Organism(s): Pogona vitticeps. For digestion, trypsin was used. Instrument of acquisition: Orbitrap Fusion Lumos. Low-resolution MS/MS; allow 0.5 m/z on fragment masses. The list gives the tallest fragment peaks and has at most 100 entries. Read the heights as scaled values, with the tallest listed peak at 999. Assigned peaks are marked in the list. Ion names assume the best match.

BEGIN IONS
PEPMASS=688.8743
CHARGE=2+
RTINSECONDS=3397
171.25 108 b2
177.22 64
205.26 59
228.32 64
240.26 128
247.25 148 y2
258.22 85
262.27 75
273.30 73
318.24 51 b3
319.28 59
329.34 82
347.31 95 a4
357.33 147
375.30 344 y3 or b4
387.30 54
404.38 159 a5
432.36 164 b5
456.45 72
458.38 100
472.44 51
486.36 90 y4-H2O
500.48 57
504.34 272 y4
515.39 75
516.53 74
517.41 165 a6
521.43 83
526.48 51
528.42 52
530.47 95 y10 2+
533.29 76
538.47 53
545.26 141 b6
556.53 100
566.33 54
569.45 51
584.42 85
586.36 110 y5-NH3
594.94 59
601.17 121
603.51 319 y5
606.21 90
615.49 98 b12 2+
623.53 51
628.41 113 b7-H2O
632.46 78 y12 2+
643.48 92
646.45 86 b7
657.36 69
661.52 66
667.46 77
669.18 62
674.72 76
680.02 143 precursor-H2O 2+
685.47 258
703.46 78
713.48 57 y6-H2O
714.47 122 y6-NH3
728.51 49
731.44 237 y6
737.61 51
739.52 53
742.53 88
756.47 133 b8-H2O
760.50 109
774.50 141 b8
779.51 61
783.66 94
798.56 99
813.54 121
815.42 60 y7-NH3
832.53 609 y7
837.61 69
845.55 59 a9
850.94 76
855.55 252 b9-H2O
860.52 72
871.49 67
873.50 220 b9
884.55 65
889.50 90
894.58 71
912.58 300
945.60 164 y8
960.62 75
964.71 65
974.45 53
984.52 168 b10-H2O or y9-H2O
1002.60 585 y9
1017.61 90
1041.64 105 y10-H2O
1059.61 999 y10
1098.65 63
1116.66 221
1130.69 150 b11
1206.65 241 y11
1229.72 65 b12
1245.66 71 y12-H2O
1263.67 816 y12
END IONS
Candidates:
  IGFGGLTQVEKVE | 99%
Monoisotopic mass: 1375.7347 Da
Explained intensity: 61%
Bonds covered: 11 of 12
Protein: Cysteine and glycine-rich protein 3 (CSRP3, A0A6J0SQ70)
Organism: Pogona vitticeps
Stretches of unproven order: E10-K11